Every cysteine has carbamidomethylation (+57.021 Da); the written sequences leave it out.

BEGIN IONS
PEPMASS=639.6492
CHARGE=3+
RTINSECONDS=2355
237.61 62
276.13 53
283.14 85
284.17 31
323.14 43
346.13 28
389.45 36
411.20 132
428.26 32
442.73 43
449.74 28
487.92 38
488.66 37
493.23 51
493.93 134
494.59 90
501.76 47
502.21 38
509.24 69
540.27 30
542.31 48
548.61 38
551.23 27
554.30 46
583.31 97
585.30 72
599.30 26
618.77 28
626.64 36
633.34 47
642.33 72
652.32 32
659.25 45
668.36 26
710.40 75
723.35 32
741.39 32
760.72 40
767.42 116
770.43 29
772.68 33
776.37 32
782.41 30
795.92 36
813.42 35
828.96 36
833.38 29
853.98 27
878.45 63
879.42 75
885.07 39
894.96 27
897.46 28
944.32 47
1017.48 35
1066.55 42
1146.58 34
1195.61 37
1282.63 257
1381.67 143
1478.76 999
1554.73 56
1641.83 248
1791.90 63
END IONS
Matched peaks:
ion	m/z
b3	276.13
y4	554.30
internal PVSEGL	583.31
y6	710.40
y7	767.42
b8-H2O	833.38
y8-H2O	878.45
y8-NH3	879.42
y16++	894.96
y10	1066.55
y11	1195.61
y12	1282.63
y14	1478.76
y15	1641.83
Likeliest peptide: AGFYPVSEGLEGGVEHLR
ID confidence: 0.90
Mods: none
Calculated monoisotopic mass: 1915.9428 Da
Precursor error: -8.9 ppm

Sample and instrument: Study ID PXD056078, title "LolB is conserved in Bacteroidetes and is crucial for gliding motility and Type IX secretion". Species of origin: Flavobacterium johnsoniae. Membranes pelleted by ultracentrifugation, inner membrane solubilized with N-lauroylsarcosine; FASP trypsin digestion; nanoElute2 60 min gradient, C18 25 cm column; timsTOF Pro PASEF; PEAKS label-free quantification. Digestion protease: trypsin. The instrument used was timsTOF Pro.